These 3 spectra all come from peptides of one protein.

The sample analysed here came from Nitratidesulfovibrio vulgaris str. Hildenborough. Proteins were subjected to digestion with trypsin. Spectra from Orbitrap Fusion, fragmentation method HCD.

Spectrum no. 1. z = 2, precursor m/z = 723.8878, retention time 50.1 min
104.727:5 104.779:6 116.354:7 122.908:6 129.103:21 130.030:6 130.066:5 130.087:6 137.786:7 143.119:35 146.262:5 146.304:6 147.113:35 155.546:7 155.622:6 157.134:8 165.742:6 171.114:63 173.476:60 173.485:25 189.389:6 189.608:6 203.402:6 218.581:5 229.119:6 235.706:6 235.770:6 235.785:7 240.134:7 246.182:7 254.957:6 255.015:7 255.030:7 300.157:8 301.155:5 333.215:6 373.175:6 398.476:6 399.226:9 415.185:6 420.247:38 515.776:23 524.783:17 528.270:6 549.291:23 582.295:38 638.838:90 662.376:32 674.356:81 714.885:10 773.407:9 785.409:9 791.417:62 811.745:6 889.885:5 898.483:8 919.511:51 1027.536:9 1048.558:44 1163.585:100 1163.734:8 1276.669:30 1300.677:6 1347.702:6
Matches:
1. VAIDEKEIESSVK (very strong)
Peaks accounted for: y10 at 1163.585; y11++ at 638.838; y12++ at 674.356; b2 at 171.114; y7 at 791.417; y8 at 919.511; y9 at 1048.558; y4 at 420.247; y10++ at 582.295; a2 at 143.119; y1 at 147.113; y6 at 662.376; y11 at 1276.669; y5 at 549.291; y9-H2O++ at 515.776; y1-H2O at 129.103; y9++ at 524.783; precursor-H2O++ at 714.885; b7 at 785.409; b9 at 1027.536; y7-H2O at 773.407; b4 at 399.226; AID internal at 300.157; y2 at 246.182; b5 at 528.270; y1-NH3 at 130.087; y12 at 1347.702; b12 at 1300.677; ID internal at 229.119; DEK internal at 373.175; y3 at 333.215

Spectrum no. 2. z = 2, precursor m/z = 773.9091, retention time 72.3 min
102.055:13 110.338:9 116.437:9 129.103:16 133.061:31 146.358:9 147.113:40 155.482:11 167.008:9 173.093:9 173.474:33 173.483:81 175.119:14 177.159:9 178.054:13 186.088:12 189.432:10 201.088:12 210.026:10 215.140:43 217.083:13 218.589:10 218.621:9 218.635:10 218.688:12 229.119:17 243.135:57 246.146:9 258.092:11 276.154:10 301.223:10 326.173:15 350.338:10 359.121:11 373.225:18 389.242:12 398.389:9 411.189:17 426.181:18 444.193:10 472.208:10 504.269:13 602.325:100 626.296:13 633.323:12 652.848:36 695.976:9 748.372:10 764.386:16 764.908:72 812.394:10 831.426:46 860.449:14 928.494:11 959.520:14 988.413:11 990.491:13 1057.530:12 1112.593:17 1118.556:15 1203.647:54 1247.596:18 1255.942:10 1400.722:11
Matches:
1. ELTPFKGQAADLEK (very strong)
Peaks accounted for: y11++ at 602.325; precursor-H2O++ at 764.908; b2 at 243.135; y11 at 1203.647; y8 at 831.426; a2 at 215.140; y1 at 147.113; y12++ at 652.848; PFK internal at 373.225; DL internal at 229.119; y1-H2O at 129.103; b3-H2O at 326.173; y9 at 959.520; a1 at 102.055; y4 at 504.269; GQ internal at 186.088; y3 at 389.242; b13 at 1400.722; y2 at 276.154

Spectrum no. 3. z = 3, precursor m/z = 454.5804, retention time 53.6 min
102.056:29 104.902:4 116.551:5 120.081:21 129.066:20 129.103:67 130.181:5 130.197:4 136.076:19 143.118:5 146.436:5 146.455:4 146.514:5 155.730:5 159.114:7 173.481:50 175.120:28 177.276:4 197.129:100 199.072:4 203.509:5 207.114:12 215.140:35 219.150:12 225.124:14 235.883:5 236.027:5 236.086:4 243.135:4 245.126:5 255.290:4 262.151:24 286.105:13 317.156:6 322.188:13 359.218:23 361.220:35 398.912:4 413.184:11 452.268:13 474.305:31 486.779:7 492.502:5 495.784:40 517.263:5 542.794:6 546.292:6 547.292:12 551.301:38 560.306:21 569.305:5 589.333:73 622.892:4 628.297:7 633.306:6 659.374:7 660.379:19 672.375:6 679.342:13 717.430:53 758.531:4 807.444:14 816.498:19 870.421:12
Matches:
1. EIESSVKDIVSR (very strong)
Peaks accounted for: y5 at 589.333; y6 at 717.430; y9++ at 495.784; y10-H2O++ at 551.301; y3 at 361.220; a2 at 215.140; y4 at 474.305; a1 at 102.056; y1 at 175.120; y2 at 262.151; y6++ at 359.218; y10++ at 560.306; y7 at 816.498; b2-H2O at 225.124; y8++ at 452.268; b8-H2O at 870.421; y9-H2O++ at 486.779; y2-NH3 at 245.126; b2 at 243.135

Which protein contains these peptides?
Uncharacterized protein (DVU_0851, Q72DS8).

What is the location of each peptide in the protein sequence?
ELTPFKGQAADLEK (130-143), VAIDEKEIESSVK (173-185), EIESSVKDIVSR (179-190).

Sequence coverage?
The peptides include 32 of the 248 residues of the protein (13%).